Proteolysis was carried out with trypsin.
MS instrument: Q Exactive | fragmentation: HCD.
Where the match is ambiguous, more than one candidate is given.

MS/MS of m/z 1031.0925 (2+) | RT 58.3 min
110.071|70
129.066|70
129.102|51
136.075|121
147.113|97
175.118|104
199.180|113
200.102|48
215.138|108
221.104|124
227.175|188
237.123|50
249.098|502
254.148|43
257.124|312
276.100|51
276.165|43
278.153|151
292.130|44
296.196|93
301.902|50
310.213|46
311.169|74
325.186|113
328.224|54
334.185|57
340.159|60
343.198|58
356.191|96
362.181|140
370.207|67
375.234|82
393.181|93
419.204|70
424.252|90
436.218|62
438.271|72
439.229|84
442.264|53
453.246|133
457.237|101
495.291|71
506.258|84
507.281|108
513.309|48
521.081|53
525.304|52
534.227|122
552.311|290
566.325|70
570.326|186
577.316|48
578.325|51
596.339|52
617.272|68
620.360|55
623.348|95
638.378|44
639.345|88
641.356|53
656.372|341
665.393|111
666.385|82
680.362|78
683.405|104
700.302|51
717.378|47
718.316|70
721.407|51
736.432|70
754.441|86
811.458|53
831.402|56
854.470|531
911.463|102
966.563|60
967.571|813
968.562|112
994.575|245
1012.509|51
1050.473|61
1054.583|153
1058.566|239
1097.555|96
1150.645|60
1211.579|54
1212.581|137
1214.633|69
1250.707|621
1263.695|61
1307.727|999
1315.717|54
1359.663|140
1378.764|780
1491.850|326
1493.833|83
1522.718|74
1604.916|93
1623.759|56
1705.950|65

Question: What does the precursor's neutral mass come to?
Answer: The m/z less the proton mass (1.00728), all multiplied by 2, is 2060.170 Da.

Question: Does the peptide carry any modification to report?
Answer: No, none to report.

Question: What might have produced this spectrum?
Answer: GAQVTLIAGPVSLPTPPSVTR
Certainty: 0.99
Alternatives: none close

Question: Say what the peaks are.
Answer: b2 129.066 | y1 175.118 | int. LI-CO 199.180 | int. AQ 200.102 | int. TL 215.138 | int. LI 227.175 | int. GPV 254.148 | b3 257.124 | y2 276.165 | int. TLI-H2O 310.213 | int. AGPV 325.186 | int. TLI 328.224 | b4 356.191 | y3 375.234 | b5-H2O 439.229 | int. QVTL 442.264 | b5 457.237 | b6-H2O 552.311 | b6 570.326 | y6-NH3 639.345 | y6 656.372 | b7-H2O 665.393 | b7-NH3 666.385 | b7 683.405 | b8-H2O 736.432 | b8 754.441 | b9 811.458 | y8 854.470 | y10 1054.583 | y12 1250.707 | y13 1307.727 | y14 1378.764 | y15 1491.850 | y16 1604.916